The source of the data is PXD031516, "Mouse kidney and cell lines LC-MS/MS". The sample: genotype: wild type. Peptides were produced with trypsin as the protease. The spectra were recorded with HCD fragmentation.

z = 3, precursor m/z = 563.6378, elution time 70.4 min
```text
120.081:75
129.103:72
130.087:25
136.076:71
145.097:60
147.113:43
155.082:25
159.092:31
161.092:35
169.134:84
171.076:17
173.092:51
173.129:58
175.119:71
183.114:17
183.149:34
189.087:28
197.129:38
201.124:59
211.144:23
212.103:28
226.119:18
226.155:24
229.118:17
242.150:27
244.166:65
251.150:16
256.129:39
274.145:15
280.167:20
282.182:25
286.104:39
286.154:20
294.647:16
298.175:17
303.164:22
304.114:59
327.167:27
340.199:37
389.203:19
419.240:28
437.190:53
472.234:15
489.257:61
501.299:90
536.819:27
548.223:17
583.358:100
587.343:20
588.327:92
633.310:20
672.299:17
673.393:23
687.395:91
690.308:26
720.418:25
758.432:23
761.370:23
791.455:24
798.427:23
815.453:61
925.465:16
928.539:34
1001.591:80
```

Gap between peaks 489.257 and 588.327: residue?
The residue matching the gap of 99.070 is valine (V), residue mass 99.068.

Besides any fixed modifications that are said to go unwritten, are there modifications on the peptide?
None to report.

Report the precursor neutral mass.
1687.892 Da, obtained as 3 × (m/z − 1.00728).

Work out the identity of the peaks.
m/z 175.119: y1
m/z 489.257: y3
m/z 588.327: y4
m/z 687.395: y5
m/z 815.453: y6
m/z 928.539: y7
m/z 437.190: b4
m/z 633.310: b6
m/z 761.370: b7
m/z 286.154: y2-NH3
m/z 472.234: y3-NH3
m/z 798.427: y6-NH3
m/z 159.092: imm(W)

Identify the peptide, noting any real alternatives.
GNHQPVQLQVVWQR
Match confidence: secure, 99%
Probably mixed in: TSDIFGSPVTATAPLAHPNKPK, 4+, precursor 563.05. Ions: y1 147.113, b2 189.087, y2 244.166, b3 304.114, y5 583.358, y6 720.418, y7 791.455, y9 1001.591